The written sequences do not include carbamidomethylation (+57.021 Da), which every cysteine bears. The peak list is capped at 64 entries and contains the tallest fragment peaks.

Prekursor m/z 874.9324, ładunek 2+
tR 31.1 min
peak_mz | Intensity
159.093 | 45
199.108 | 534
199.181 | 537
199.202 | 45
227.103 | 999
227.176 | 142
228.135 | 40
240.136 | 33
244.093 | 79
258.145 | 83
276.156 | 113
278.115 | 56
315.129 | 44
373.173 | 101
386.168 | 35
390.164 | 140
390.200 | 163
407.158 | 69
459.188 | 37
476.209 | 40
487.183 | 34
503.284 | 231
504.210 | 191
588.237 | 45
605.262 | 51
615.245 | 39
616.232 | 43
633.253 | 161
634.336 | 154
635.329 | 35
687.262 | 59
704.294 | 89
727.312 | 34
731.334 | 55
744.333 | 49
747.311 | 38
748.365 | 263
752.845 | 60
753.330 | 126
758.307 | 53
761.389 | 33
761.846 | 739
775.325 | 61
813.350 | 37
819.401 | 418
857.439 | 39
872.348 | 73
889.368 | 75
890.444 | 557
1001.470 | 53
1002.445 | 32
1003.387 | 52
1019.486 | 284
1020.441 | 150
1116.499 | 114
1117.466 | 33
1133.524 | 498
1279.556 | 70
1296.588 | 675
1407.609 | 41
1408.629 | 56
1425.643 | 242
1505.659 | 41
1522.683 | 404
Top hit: LIPEYNEAANMLNEK (confidence 99%)
Molecular formula: C76H121N19O26S
Error: +2.9 ppm
Explained intensity: 85%
Bond coverage: 11 of 14
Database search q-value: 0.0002
Identified fragments:
PE internal: 227.103
y13++: 761.846
y11+: 1296.588
y8+: 890.444
a2+: 199.181
PE-CO internal: 199.108
y10+: 1133.524
y7+: 819.401
y13+: 1522.683
y9+: 1019.486
y6+: 748.365
y12+: 1425.643
y4+: 503.284
PEYN internal: 504.210
y3+: 390.200
PEYNE internal: 633.253
b2+: 227.176
PEY internal: 390.164
y13-NH3++: 753.330
y10-NH3+: 1116.499
y2+: 276.156
y3-NH3+: 373.173
PEYNEA internal: 704.294
y2-H2O+: 258.145
NE internal: 244.093
y11-NH3+: 1279.556
EYN internal: 407.158
y13-H2O++: 752.845
YN internal: 278.115
y6-NH3+: 731.334
y9-H2O+: 1001.470
NEA internal: 315.129
y13-NH3+: 1505.659
y12-H2O+: 1407.609
LN internal: 228.135
NEAA internal: 386.168
y9-NH3+: 1002.445

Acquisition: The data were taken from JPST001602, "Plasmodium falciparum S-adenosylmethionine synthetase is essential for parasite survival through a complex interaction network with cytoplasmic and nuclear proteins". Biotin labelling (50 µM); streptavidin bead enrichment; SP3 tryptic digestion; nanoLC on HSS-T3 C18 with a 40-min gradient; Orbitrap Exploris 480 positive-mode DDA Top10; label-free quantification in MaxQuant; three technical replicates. Recorded for this sample: organism: Plasmodium falciparum; strain: NF54; extract: streptavidin pull-down of biotinylated proteins; method: nanoLC-MS/MS Orbitrap Exploris 480 DDA positive mode. The digest was prepared with trypsin. Spectra were acquired by HCD fragmentation.